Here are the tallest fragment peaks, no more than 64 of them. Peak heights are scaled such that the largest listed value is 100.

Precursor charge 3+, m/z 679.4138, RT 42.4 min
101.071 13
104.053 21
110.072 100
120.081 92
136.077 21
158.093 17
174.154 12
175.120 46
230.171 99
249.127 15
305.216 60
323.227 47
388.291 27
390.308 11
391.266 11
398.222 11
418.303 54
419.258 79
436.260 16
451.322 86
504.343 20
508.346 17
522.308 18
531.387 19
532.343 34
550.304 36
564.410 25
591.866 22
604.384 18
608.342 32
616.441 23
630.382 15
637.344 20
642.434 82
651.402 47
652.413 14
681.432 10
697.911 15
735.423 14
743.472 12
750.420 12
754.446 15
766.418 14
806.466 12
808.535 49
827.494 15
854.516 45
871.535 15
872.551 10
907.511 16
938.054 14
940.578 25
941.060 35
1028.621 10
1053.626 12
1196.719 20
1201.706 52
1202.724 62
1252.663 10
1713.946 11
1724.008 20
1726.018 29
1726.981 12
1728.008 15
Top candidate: (tmtpro)-MNSIK(tmtpro)PDLIQLR
Match confidence: 0.99
Theoretical neutral mass: 2035.2109 Da
Precursor error: +4.2 ppm
Intensity explained: 24%
Cleavages seen: 8 of 11
Neutral mass: 2035.220 Da
Residues the ladder does not order: P6-D7, I9-L11
Peak labels: y1 (175.120), y5 (642.434), y7 (854.516), b1 (436.260), b2 (550.304), b3 (637.344), b4 (750.420), b5^2 (591.866), b7^2 (697.911), b8^2 (754.446), y1-NH3 (158.093), a2 (522.308), Q immonium (101.071), M immonium (104.053), whole tag (305.216)

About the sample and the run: Source species: Mus musculus. Recorded for this sample: material: medial prefrontal cortex. Proteins were proteolysed with trypsin. The experiment used Orbitrap Fusion Lumos as its mass spectrometer.